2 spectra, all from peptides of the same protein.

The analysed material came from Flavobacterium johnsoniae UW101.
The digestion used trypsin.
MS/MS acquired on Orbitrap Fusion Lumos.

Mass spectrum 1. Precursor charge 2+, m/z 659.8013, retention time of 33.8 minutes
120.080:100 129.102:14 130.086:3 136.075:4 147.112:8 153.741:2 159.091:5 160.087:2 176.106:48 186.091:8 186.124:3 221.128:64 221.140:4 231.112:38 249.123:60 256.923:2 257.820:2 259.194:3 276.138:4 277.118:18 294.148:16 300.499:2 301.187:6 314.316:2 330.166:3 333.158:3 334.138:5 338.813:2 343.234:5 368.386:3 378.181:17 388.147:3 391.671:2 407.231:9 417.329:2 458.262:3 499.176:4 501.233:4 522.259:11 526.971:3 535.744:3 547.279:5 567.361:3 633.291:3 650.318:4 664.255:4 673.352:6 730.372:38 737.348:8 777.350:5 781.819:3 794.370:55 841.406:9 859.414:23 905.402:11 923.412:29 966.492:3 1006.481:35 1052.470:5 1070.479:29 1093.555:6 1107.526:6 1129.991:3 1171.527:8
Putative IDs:
1. FTFEGSQDLM(+15.99)K (prob. 99%)
Marked peaks:
120.080,immonium F
129.102,y1-H2O
130.086,y1-NH3
147.112,y1
221.128,a2
231.112,b2-H2O
249.123,b2
276.138,y2-H2O
277.118,y2-NH3
294.148,y2
334.138,internal-FEG
343.234,y3-CH4SO
378.181,b3-H2O
388.147,internal-GSQD
407.231,y3
458.262,y4-CH4SO
522.259,y4
535.744,y9++
633.291,y5-NH3
650.318,y5
673.352,y6-CH4SO
730.372,y7-CH4SO
737.348,y6
777.350,y7-NH3
794.370,y7
859.414,y8-CH4SO
905.402,y8-H2O
923.412,y8
1006.481,y9-CH4SO
1052.470,y9-H2O
1070.479,y9
1107.526,y10-CH4SO
1171.527,y10

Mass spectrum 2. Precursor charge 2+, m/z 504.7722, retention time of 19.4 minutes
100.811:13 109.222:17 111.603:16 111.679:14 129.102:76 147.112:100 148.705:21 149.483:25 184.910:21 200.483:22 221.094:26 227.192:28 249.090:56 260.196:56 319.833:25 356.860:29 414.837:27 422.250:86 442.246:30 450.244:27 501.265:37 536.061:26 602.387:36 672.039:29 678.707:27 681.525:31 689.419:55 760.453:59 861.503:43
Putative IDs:
1. M(+15.99)TASDKVIK (prob. 99%)
Marked peaks:
129.102,y1-H2O
147.112,y1
221.094,a2
249.090,b2
260.196,y2
422.250,y8-H2O++
602.387,y5
689.419,y6
760.453,y7
861.503,y8

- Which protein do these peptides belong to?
  Uncharacterized protein (Fjoh_4288, A5FBW9).

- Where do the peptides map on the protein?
  FTFEGSQDLMK (150-160), MTASDKVIK (170-178).

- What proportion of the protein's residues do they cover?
  Coverage = 20/245 residues = 8%.